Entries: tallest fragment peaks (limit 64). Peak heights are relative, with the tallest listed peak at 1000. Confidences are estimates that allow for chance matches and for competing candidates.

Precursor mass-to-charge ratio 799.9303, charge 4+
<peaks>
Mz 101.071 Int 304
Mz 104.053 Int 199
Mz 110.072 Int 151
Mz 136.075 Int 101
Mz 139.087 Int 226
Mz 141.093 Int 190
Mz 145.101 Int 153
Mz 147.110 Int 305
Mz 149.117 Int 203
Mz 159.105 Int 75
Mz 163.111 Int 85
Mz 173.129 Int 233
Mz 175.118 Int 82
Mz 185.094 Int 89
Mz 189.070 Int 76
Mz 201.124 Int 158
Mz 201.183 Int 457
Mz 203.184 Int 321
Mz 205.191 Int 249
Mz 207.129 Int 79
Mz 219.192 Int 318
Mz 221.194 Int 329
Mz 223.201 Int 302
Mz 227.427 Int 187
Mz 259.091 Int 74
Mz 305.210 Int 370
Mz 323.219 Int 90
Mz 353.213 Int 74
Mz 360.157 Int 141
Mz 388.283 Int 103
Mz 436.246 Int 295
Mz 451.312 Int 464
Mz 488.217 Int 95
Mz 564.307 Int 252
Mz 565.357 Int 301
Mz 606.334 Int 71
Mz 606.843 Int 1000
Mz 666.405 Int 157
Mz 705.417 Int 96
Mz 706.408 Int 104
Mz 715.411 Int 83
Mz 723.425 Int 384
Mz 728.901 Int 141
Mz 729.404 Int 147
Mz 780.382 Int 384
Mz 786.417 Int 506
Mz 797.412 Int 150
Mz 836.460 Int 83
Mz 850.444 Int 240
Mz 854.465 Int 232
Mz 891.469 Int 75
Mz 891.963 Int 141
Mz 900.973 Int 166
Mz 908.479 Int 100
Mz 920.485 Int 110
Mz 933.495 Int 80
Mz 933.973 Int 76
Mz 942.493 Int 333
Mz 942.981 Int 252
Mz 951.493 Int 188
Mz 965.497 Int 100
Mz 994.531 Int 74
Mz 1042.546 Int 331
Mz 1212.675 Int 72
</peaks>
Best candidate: [iTRAQ8plex]-MQTDK[iTRAQ8plex]PFDQTTISLQMGTNK[iTRAQ8plex], confident, 99%
PTMs: an iTRAQ 8-plex tag on the N-terminus, an iTRAQ 8-plex tag on K5 and an iTRAQ 8-plex tag on K20
Molecular formula: C117[13C]21H230N35[15N]3O43S2
Calculated monoisotopic mass: 3195.7036 Da
Precursor error: -3.6 ppm
Share of listed intensity explained: 58%
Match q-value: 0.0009
Observed mass: 3195.692 Da
Fragment matches:
101.071,immonium Q
104.053,immonium M
173.129,internal IS-CO
201.124,internal IS
305.210,intact tag
353.213,y4-H2O 2+
436.246,b1
451.312,y1
564.307,b2
565.357,y2
606.843,b5 2+
666.405,y3
705.417,y4-H2O
723.425,y4
728.901,b7 2+
729.404,b7 2+ 13C
780.382,b4
786.417,b8 2+
836.460,y5-H2O
850.444,b9 2+
854.465,y5
891.963,b10-H2O 2+
900.973,b10 2+
942.493,b11-H2O 2+
942.981,b11-NH3 2+
951.493,b11 2+
965.497,y6-NH3
1042.546,b13-H2O 2+
1212.675,b5

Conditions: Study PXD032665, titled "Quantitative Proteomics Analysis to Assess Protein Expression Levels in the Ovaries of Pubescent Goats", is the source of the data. Organism(s): Capra hircus. Digestion was done with trypsin. MS used: Q Exactive HF.